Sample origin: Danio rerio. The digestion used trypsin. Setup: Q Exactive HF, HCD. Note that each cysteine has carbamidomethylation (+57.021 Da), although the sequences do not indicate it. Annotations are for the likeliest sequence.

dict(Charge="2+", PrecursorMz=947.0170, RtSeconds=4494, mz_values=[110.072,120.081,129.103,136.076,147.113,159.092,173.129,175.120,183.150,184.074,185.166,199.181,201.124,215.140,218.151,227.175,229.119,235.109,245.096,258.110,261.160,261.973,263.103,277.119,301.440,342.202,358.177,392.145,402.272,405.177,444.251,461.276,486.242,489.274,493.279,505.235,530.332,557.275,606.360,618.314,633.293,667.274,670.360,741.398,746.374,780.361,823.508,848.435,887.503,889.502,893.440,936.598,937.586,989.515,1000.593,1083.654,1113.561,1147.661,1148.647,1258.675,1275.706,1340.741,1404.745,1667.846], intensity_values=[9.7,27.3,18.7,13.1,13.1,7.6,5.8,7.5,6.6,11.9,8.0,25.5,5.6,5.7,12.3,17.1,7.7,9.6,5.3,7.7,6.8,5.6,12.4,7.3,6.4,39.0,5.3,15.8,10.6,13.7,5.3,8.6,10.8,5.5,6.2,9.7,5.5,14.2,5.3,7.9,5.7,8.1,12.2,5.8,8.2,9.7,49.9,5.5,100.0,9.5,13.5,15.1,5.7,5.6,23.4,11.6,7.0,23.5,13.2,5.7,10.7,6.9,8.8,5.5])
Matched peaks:
y8	887.503
y8-CH4SO	823.508
b3	342.202
imm(F)	120.081
a2	199.181
y10	1147.661
y9	1000.593
y1-H2O	129.103
b2	227.175
int(DFE)	392.145
int(PM[+15.9949]LQA)	557.275
int(FEQ)	405.177
b7	893.440
y1	147.113
int(DF)	263.103
y2	218.151
int(PM[+15.9949]LQAI)	670.360
y10-CH4SO	1083.654
int(PM[+15.9949]LQ)	486.242
y11	1275.706
y4	402.272
int(DF-CO)	235.109
y12	1404.745
a4	461.276
b6	746.374
b5	618.314
int(EQ)	258.110
int(LD)	229.119
int(FE)	277.119
int(FL)	261.160
y11-NH3	1258.675
y2-NH3	201.124
b8-NH3	989.515
y5	530.332
b4	489.274
y8^2+	444.251
int(LPM[+15.9949])	358.177
int(PM[+15.9949])	245.096
Suggested sequence: LLDFEQFLPM[+15.9949]LQAIAK (confident, 99%)
Elemental formula: C89H141N19O24S
Theoretical neutral mass: 1892.0118 Da
Mass error: +4.1 ppm
Bond coverage: 11 of 15
Observed mass: 1892.019 Da
Stretches of unproven order: P9-L11, A13-I14